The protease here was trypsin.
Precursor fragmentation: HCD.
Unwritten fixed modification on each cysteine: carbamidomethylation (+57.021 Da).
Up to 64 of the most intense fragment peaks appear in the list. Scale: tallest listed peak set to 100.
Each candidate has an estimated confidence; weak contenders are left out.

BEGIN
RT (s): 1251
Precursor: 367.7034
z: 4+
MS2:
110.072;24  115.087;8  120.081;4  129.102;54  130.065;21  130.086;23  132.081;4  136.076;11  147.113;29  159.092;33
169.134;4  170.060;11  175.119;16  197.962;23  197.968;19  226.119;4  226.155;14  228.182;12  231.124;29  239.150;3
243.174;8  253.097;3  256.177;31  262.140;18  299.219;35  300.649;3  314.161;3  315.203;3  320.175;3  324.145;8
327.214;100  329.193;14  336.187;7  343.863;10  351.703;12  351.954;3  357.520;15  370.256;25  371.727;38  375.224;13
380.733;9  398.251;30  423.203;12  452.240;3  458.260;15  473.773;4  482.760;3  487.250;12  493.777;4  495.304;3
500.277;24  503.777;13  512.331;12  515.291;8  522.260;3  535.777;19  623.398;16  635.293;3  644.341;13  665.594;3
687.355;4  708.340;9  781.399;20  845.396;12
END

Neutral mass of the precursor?
1466.784 Da, the result of (m/z minus 1.00728) times 4.

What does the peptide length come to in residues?
12 amino acid residues.

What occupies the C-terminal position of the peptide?
The residue is lysine (K).

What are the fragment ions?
{"y1 +K": 147.113, "y2 +D": 262.140, "y3 +L": 375.224, "y4 +M(ox)": 522.260, "y5 +W": 708.340, "y6 +H": 845.396, "y6^2": 423.203, "y7^2 +K": 487.250, "y8^2 +P": 535.777, "y8^3": 357.520, "b2 +RV": 256.177, "b3 +A": 327.214, "b4 +A": 398.251, "b5 +P": 495.304, "b6 +K": 623.398, "b7^2 +H": 380.733, "b8^2 +W": 473.773, "y1-H2O": 129.102, "y1-NH3": 130.086, "y4-CH4SO": 458.260, "y5-CH4SO": 644.341, "y6-CH4SO": 781.399, "y8-CH4SO^2": 503.777, "b2-NH3": 239.150, "b2-NH3^2": 120.081, "b7-H2O^2": 371.727, "a2": 228.182, "a3": 299.219, "a4": 370.256, "precursor-CH4SO^4": 351.703, "int. PK": 226.155, "int. HW": 324.145, "int. KHW": 452.240, "Imm-H": 110.072, "Imm-W": 159.092, "precursor-CH4SO^4 isotope": 351.954}

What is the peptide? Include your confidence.
RVAAPKHWM(ox)LDK (99%)

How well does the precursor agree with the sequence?
The computed m/z is 367.7027; the error is therefore +1.9 ppm.